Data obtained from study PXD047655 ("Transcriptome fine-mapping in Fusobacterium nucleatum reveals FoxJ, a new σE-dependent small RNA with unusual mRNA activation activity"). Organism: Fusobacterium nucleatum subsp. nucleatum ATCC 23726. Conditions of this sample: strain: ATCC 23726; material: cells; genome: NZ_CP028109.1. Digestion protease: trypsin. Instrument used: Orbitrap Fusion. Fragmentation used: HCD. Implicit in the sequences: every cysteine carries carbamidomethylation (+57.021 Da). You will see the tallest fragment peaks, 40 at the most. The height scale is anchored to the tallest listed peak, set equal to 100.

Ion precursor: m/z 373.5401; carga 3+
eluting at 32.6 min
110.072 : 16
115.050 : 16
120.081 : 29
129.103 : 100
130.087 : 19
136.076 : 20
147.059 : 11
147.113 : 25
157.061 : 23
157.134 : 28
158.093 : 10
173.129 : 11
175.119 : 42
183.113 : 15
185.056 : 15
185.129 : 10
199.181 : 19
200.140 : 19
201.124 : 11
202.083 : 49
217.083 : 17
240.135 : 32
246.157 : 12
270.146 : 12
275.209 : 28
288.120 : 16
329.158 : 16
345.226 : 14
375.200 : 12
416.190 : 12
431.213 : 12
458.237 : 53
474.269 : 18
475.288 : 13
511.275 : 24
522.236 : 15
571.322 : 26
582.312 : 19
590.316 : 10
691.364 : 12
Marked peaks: y(1) (147.113); y(2) (275.209); y(4) (475.288); y(5) (590.316); y(6) (691.364); b(2) (201.124); y(1)-H2O (129.103); y(1)-NH3 (130.087); b(2)-H2O (183.113); a(2) (173.129)
Suggested sequence: ISNLTDAEKK
Est. probability: 99%
Competing matches: none found
Formula: C47H83N13O18; Error: +0.5 ppm; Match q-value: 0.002; Protein match: threonine ammonia-lyase (ilvA, D5RDB3); Protein positions: 59-68; Taxon: Fusobacterium nucleatum